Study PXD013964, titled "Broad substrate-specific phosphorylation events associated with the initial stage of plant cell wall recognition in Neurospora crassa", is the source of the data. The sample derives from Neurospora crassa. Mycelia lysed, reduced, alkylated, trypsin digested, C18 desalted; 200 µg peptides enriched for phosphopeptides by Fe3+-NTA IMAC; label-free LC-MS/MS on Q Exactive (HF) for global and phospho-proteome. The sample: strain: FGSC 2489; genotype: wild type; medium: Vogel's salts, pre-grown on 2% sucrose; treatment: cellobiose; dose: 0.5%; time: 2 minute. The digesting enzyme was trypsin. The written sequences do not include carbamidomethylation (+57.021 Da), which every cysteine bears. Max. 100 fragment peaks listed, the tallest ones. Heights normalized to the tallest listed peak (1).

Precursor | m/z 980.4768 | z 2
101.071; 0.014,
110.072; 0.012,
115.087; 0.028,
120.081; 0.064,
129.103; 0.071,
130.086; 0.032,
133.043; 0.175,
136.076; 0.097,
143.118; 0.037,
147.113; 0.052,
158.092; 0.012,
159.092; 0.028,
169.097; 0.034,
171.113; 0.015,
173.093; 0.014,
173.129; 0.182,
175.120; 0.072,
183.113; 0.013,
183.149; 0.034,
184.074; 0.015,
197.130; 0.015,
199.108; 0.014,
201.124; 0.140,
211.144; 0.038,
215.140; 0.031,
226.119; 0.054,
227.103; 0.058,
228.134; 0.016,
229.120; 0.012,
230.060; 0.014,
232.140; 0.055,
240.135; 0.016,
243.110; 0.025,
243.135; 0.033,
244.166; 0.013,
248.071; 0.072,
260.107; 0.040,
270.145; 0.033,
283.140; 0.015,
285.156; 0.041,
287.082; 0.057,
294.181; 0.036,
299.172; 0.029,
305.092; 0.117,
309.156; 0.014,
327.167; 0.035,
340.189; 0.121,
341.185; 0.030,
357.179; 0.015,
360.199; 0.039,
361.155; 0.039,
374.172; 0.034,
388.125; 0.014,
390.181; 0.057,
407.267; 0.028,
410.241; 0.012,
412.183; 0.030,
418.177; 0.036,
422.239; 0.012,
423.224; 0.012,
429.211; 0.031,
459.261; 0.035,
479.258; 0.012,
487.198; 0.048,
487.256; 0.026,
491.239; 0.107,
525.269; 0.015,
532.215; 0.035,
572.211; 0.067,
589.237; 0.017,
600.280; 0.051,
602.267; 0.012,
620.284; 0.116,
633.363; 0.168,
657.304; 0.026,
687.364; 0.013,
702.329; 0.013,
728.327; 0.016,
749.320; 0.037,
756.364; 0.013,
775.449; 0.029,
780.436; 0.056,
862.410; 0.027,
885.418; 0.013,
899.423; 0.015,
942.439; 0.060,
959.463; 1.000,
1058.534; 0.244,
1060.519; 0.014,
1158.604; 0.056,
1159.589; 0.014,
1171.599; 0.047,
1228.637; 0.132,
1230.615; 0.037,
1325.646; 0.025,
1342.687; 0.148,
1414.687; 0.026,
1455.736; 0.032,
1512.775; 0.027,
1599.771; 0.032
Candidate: TVCSGLNGLVPLEEMQGR
Match confidence: probable, 90%
Could also be: -
Modifications: only the fixed ones | Formula: C81H138N24O28S2 | Intensity explained: 66% | Cleavages seen: 15 of 17 | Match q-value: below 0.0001 | Protein: Multisynthetase complex auxiliary component p43 (NCU06307, Q7SAC3) | Position in protein: 270-287 | Protein's organism: Neurospora crassa | Precursor neutral mass: 1958.939 Da
Fragment ions: 175.120 y1+; 232.140 y2+; 360.199 y3+; 491.239 y4+; 620.284 y5+; 749.320 y6+; 862.410 y7+; 959.463 y8+; 1058.534 y9+; 1171.599 y10+; 1228.637 y11+; 1342.687 y12+; 1512.775 y14+; 201.124 b2+; 361.155 b3+; 158.092 y1-NH3+; 602.267 y5-H2O+; 942.439 y8-NH3+; 1325.646 y12-NH3+; 183.113 b2-H2O+; 487.198 b5-H2O+; 600.280 b6-H2O+; 885.418 b9-NH3+; 173.129 a2+; 143.118 int GL-CO; 171.113 int GL; 183.149 int PL-CO; 197.130 int VP; 211.144 int PL; 215.140 int LE-CO; 228.134 int LN; 230.060 int CS-H2O; 243.135 int LE; 248.071 int CS; 260.107 int VC; 285.156 int GLN; 287.082 int CSG-H2O; 305.092 int CSG; 340.189 int PLE; 418.177 int CSGL; 728.327 int PLEEMQ; 101.071 imm(Q); 133.043 imm(C(cam))